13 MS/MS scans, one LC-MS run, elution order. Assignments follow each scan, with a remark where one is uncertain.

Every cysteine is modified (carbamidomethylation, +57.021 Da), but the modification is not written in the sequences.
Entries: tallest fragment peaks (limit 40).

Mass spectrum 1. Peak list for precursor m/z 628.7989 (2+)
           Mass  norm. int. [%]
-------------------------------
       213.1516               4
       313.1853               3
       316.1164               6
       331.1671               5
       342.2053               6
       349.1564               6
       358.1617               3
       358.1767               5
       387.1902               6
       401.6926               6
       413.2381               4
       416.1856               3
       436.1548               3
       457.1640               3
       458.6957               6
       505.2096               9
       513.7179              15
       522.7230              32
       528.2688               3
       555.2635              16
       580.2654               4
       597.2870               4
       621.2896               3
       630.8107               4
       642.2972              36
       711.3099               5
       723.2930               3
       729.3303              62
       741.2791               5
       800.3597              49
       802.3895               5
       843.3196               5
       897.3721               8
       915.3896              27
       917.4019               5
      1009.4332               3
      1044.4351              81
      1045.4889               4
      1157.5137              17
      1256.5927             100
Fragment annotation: 555.2635 [y4], 642.2972 [y5], 729.3303 [y6], 800.3597 [y7], 915.3896 [y8], 1044.4351 [y9], 522.7230 [y9^2], 1157.5137 [y10], 342.2053 [b3], 528.2688 [b5], 711.3099 [y6-18], 897.3721 [y8-18], 513.7179 [y9-18^2], 597.2870 [b6-18], 1256.5927 [parent], 316.1164 [internal EDA], 358.1617 [internal LED]
Candidate: VLEDASSNEHR, probability 99%
PTMs: none; Elemental formula: C50H81N17O21; Explained intensity: 82%; Neutral mass: 1255.583 Da

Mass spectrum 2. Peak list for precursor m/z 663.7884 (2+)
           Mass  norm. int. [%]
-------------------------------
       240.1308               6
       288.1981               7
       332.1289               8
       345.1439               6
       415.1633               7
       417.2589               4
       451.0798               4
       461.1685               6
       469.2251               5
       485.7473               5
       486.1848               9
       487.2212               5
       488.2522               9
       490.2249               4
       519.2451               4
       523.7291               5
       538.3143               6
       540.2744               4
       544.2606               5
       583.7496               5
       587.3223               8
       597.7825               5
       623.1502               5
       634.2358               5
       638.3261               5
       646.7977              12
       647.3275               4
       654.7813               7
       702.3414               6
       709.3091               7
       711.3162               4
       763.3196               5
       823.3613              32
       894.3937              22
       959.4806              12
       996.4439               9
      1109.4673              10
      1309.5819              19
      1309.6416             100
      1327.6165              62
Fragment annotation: 709.3091 [y6], 823.3613 [y7], 894.3937 [y8], 332.1289 [b3], 1109.4673 [y10-17], 415.1633 [b4-18], 654.7813 [parent-18^2]
Candidate: EAMTANNEAM(+15.99)TK, probability 90%
PTMs: oxidation on M10; Elemental formula: C51H87N15O22S2; Explained intensity: 21%; Neutral mass: 1325.562 Da

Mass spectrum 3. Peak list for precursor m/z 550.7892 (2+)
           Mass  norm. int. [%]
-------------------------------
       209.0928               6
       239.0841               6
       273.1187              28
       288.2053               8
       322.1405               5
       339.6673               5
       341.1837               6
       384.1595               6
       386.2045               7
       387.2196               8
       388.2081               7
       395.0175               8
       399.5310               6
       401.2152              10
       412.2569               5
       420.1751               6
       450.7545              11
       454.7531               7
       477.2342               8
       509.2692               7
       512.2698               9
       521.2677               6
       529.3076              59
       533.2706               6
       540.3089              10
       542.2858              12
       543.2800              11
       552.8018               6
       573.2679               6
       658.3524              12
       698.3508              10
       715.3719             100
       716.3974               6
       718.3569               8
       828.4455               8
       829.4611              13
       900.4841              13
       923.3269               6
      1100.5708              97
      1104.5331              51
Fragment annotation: 529.3076 [y4], 658.3524 [y5], 715.3719 [y6], 828.4455 [y7], 273.1187 [b3], 386.2045 [b4], 698.3508 [y6-17], 1100.5708 [parent]
Candidate: SNALGEPERK, probability 90%
PTMs: none; Elemental formula: C45H77N15O17; Explained intensity: 53%; Neutral mass: 1099.564 Da

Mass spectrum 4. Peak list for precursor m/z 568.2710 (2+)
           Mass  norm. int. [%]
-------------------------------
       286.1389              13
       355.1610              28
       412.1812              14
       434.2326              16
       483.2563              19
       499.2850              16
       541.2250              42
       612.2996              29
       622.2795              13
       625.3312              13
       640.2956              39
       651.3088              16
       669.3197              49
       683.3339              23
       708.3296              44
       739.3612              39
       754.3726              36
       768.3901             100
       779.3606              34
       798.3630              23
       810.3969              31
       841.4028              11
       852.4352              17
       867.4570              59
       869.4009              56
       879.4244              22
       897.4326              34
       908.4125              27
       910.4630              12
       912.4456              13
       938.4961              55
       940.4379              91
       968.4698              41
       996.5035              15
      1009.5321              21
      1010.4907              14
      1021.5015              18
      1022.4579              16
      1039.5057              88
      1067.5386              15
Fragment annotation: 651.3088 [y6], 708.3296 [y7], 779.3606 [y8], 908.4125 [y9], 1022.4579 [y10]
Candidate: INEAGGFNGEK, probability 90%
PTMs: none; Elemental formula: C48H74N14O18; Explained intensity: 11%; Neutral mass: 1134.527 Da

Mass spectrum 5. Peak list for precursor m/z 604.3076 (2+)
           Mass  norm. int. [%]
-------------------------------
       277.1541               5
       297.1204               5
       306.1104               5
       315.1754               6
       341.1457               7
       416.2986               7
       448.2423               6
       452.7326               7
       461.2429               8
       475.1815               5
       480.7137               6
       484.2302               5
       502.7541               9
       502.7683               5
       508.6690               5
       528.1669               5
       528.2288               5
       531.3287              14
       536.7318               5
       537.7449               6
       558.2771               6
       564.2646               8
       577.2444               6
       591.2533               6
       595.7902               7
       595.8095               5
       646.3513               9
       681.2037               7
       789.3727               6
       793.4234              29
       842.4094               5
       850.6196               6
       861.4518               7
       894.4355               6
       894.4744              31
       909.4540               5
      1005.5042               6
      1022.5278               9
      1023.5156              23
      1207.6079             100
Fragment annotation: 416.2986 [y3], 531.3287 [y4], 646.3513 [y5], 793.4234 [y6], 894.4744 [y7], 1022.5278 [y8], 1005.5042 [y8-17], 502.7683 [y8-18^2], 297.1204 [b3-17], 595.7902 [parent-17^2], 1207.6079 [parent]
Candidate: GQQTFDDIKR, probability 99%
PTMs: none; Elemental formula: C51H82N16O18; Explained intensity: 54%; Neutral mass: 1206.601 Da

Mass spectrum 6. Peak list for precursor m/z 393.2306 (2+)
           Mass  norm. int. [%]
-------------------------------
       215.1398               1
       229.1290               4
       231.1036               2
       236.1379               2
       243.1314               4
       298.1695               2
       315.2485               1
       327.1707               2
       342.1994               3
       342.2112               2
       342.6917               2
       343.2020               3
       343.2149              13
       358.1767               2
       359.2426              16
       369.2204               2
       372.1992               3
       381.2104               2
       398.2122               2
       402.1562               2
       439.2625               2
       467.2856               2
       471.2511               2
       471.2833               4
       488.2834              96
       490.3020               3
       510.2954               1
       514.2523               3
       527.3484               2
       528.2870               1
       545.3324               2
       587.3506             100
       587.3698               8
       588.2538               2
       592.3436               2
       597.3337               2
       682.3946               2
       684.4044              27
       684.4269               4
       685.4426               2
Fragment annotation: 359.2426 [y3], 488.2834 [y4], 587.3506 [y5], 684.4044 [y6], 229.1290 [y2-17], 342.2112 [y3-17], 471.2511 [y4-17], 342.1994 [internal VEI], 510.2954 [internal PVEIA]
Candidate: TPVEIAR, probability 99%
PTMs: none; Elemental formula: C34H60N10O11; Explained intensity: 74%; Neutral mass: 784.447 Da

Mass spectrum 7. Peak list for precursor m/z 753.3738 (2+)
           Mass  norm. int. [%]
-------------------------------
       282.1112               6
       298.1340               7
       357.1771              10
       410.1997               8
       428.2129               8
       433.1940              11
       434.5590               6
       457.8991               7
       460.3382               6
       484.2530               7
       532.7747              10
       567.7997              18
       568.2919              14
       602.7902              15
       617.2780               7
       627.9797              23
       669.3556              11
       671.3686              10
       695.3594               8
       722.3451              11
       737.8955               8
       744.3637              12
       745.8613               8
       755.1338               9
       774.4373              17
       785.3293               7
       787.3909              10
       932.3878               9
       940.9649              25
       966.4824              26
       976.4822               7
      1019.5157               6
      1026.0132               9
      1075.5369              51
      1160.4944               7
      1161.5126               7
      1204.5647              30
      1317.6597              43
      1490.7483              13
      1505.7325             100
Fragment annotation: 774.4373 [y7], 1075.5369 [y10], 1204.5647 [y11], 602.7902 [y11^2], 1317.6597 [y12], 617.2780 [b6], 932.3878 [b9], 1160.4944 [b11], 785.3293 [b8-18], 744.3637 [parent-18^2], 1505.7325 [parent]
Candidate: TSLEGEDAEDIKAK, probability 99%
PTMs: none; Elemental formula: C62H104N16O27; Explained intensity: 49%; Neutral mass: 1504.733 Da

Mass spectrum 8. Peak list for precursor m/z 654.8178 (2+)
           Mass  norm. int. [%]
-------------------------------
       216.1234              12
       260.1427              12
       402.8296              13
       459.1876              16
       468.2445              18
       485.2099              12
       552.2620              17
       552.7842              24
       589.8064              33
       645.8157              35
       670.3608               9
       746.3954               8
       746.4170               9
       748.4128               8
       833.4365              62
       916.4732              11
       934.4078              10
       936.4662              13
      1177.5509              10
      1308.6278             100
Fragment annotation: 746.3954 [y6], 833.4365 [y7], 934.4078 [b8], 916.4732 [y8-18], 552.2620 [y9-17^2], 459.1876 [b8-17^2], 645.8157 [parent-18^2], 1308.6278 [parent]
Candidate: MGWTSQDKLDK, probability 90%
PTMs: none; Elemental formula: C56H89N15O19S; Explained intensity: 60%; Neutral mass: 1307.621 Da

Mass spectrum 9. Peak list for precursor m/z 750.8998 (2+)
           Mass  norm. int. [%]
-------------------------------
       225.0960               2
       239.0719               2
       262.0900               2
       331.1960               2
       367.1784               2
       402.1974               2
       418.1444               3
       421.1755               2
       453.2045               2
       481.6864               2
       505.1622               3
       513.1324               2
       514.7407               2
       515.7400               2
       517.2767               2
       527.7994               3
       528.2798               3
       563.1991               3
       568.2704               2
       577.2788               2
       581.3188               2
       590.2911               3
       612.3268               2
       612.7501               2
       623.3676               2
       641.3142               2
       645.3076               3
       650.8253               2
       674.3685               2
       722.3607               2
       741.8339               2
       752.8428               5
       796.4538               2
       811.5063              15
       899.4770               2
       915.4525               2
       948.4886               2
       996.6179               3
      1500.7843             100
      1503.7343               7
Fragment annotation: 811.5063 [y7], 996.6179 [y9], 418.1444 [b3], 505.1622 [b4], 421.1755 [b8-17^2], 262.0900 [a2], 1500.7843 [parent]
Candidate: CEQSGKPALIEIR, probability 90%
PTMs: only the fixed ones; Elemental formula: C63H109N19O21S; Explained intensity: 61%; Neutral mass: 1499.785 Da

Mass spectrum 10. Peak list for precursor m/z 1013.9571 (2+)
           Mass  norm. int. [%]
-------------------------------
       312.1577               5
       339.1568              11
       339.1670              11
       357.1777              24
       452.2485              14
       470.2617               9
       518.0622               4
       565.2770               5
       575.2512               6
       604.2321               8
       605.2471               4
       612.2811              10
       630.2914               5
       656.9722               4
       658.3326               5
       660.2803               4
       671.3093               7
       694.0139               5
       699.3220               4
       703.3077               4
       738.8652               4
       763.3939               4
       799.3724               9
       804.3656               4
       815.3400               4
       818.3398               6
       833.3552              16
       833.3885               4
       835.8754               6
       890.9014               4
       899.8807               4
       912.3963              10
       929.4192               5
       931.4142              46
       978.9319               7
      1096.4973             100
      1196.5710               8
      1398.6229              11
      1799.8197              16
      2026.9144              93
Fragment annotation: 671.3093 [y5], 799.3724 [y6], 1096.4973 [y9], 699.3220 [y12^2], 835.8754 [y14^2], 357.1777 [b3], 470.2617 [b4], 630.2914 [b5], 931.4142 [b8], 890.9014 [y15-18^2], 339.1670 [b3-18], 452.2485 [b4-18], 612.2811 [b5-18], 2026.9144 [parent], 312.1577 [internal DVP]
Candidate: EVQICSDVPAEQM(+15.99)DYVK, probability 90%
PTMs: oxidation on M13; Elemental formula: C85H135N21O32S2; Explained intensity: 68%; Neutral mass: 2025.900 Da

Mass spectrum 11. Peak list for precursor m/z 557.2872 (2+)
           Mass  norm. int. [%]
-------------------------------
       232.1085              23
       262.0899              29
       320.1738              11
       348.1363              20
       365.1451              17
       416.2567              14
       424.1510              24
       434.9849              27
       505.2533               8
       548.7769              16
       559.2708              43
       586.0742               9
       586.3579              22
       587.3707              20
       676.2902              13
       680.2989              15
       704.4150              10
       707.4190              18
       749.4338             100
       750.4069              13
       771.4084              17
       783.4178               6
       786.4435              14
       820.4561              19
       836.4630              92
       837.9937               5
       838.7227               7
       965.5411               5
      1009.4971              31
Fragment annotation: 416.2567 [y4], 586.3579 [y6], 749.4338 [y7], 836.4630 [y8], 365.1451 [b3], 680.2989 [b6-18], 548.7769 [parent-17^2]
Candidate: NYSYGLALGR, probability 90%
PTMs: none; Elemental formula: C50H76N14O15; Explained intensity: 43%; Neutral mass: 1112.560 Da

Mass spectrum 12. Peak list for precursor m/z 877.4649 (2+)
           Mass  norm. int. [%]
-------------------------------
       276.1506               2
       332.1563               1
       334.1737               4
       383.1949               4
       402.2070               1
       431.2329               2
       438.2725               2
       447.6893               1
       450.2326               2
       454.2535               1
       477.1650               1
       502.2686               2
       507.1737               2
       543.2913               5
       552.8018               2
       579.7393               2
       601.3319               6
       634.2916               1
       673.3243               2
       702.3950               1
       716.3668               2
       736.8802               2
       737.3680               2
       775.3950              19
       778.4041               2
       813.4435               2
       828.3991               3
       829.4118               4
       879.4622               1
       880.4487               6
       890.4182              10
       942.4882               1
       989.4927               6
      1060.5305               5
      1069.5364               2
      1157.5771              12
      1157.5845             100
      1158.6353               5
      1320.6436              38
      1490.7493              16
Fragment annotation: 543.2913 [y5], 828.3991 [y8], 1069.5364 [y10], 778.4041 [y16^2], 813.4435 [b9], 1490.7493 [b16-18]
Candidate: VVLTGGASQLPGMPEAAR, probability 45%; alternatively VVLTGGASQIPGMPEAAR, probability 45%
I/L variants: identical fragment masses.
Neutral mass: 1752.915 Da

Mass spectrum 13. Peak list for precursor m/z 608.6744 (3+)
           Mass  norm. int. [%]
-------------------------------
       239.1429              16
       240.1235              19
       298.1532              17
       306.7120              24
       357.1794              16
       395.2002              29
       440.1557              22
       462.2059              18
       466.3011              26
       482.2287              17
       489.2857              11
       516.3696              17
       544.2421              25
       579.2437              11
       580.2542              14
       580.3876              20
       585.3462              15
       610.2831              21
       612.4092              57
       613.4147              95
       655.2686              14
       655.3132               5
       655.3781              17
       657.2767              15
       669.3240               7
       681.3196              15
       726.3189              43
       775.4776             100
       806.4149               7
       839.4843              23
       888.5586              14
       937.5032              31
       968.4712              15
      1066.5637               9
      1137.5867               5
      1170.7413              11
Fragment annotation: 612.4092 [y6], 306.7120 [y6^2], 775.4776 [y7], 888.5586 [y8], 726.3189 [b7], 298.1532 [b3-18], 466.3011 [internal PAALL]
Candidate: FPADSHAPILYPAALLK, probability 90%
PTMs: none; Elemental formula: C88H134N20O22; Explained intensity: 34%; Neutral mass: 1823.001 Da

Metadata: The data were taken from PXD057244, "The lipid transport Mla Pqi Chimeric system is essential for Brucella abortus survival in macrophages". organism=Brucella abortus. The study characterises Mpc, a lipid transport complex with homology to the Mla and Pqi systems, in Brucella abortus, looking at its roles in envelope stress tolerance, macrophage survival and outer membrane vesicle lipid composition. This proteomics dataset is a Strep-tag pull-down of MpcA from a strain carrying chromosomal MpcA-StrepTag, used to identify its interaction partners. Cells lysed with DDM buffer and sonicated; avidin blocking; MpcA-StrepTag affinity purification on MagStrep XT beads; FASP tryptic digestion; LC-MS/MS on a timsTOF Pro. Enzyme: trypsin. Acquisition was done on timsTOF Pro.